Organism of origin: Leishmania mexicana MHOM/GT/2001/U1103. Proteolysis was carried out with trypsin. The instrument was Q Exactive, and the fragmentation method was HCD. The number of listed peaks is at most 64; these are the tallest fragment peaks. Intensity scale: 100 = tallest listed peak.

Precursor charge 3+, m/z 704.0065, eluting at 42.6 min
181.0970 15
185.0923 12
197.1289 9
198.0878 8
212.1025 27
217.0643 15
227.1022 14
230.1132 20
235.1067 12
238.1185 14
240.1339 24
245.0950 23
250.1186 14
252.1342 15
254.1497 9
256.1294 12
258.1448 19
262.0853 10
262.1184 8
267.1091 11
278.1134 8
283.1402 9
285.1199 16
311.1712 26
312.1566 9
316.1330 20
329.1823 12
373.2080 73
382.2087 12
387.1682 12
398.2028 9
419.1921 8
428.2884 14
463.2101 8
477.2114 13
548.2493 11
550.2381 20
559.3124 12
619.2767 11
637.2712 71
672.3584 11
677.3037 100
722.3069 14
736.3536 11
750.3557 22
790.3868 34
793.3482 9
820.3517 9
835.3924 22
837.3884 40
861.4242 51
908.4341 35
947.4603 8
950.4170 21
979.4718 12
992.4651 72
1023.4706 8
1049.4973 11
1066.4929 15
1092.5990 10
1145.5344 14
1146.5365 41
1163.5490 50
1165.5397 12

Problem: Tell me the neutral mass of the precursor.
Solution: Taking the proton mass 1.00728 off the m/z and then multiplying by 3 gives 2108.998 Da.

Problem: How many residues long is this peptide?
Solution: 22 residues.

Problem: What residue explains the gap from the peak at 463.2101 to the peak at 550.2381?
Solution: The gap equals 87.0280 and corresponds to serine (S), which has a residue mass of 87.0320.

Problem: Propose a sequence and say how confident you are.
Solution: {"AASVAAGSFNAPSAASLSSC[Carbamidomethyl]QR": "99%"}

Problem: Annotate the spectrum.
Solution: [(463.2101, "y3"), (550.2381, "y4"), (637.2712, "y5"), (750.3557, "y6"), (837.3884, "y7"), (419.1921, "y7²⁺"), (908.4341, "y8"), (979.4718, "y9"), (1066.4929, "y10"), (1163.5490, "y11"), (230.1132, "b3"), (329.1823, "b4"), (947.4603, "b11"), (267.1091, "y4-NH3²⁺"), (1145.5344, "y11-H2O"), (212.1025, "b3-H2O"), (311.1712, "b4-H2O"), (382.2087, "b5-H2O"), (238.1185, "int(APS-H2O)"), (240.1339, "int(ASV-H2O)"), (256.1294, "int(APS)"), (258.1448, "int(ASV)"), (283.1402, "int(NAP)")]
Likely interfering peptide: M[Oxidation]NPVDINMGNMR/2 at m/z 704.31, with b2 262.0853, y6 722.3069, y7 835.3924, y8 950.4170, y10 1146.5365